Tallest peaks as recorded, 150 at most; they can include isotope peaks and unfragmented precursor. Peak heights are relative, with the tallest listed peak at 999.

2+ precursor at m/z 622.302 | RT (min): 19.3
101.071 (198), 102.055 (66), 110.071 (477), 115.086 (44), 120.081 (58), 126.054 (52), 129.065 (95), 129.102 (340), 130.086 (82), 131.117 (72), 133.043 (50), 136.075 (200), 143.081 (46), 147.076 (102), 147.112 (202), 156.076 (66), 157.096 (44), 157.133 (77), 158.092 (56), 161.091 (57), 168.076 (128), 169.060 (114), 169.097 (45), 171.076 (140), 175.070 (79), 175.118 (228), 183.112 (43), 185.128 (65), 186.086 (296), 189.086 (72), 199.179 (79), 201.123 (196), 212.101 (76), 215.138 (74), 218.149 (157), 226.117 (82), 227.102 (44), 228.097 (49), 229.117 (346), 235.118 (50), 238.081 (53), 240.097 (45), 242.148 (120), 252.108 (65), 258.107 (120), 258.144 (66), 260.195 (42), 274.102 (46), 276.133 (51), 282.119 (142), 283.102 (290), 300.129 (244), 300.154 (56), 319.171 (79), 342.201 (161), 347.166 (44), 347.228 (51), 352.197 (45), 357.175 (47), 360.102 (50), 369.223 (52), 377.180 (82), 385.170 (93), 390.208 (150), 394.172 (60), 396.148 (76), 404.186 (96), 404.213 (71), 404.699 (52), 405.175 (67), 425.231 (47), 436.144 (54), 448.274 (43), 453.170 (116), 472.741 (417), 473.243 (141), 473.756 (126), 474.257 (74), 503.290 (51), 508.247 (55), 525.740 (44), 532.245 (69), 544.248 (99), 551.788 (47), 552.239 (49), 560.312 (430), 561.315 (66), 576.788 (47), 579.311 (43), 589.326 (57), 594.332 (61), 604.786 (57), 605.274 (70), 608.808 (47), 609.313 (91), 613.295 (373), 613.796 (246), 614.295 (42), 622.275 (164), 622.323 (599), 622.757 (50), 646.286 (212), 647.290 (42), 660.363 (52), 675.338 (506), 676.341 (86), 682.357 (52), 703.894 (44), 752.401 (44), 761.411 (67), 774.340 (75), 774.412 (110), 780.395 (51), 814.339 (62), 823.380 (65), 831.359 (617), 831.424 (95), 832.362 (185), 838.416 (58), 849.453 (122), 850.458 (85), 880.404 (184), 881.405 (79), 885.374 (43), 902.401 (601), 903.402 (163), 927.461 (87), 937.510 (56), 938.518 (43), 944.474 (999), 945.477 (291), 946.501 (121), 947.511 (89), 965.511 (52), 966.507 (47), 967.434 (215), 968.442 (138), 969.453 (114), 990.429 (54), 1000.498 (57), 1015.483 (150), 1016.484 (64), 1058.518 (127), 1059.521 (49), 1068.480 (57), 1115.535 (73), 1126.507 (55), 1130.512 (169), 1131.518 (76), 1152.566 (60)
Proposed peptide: IDIAGQNQGGDR [near certain]
Modifications: none
Chemical formula: C49H82N18O20
Theoretical neutral mass: 1242.5953 Da
Share of listed intensity explained: 29%
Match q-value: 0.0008
Precursor neutral mass: 1242.589 Da
Order taken from the database: G10-D11
Assigned peaks: 175.118 y1+, 347.166 y3+, 404.186 y4+, 532.245 y5+, 646.286 y6+, 774.340 y7+, 831.359 y8+, 902.401 y9+, 1015.483 y10+, 508.247 y10++, 1130.512 y11+, 229.117 b2+, 342.201 b3+, 158.092 y1-NH3+, 814.339 y8-NH3+, 885.374 y9-NH3+, 880.404 b9-NH3+, 201.123 a2+, 613.295 precursor-H2O++, 242.148 int IAG, 300.129 int GQN, 300.154 int DIA, 357.175 int DIAG, 101.071 Imm-Q, 613.796 precursor-H2O++ isotope, 614.295 precursor-H2O++ 2nd isotope, 647.290 y6+ isotope, 832.362 y8+ isotope, 881.405 b9-NH3+ isotope, 903.402 y9+ isotope, 1016.484 y10+ isotope, 1131.518 y11+ isotope
Probably co-isolated: TQRPQAPSVHNPSHPPSAPQPPR/4 at m/z 621.57, with 369.223 y3+, 594.332 y5+, 682.357 b6+, 752.401 y7+, 849.453 y8+, 946.501 y9+, 965.511 b9+

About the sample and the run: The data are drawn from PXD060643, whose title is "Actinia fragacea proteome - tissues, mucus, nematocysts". The specimen is from Actinia fragacea. Recorded for this sample: extract: SDT buffer protein extract, trypsin digest. The protease here was trypsin. Tandem mass spectra were obtained on Q Exactive HF by means of HCD fragmentation.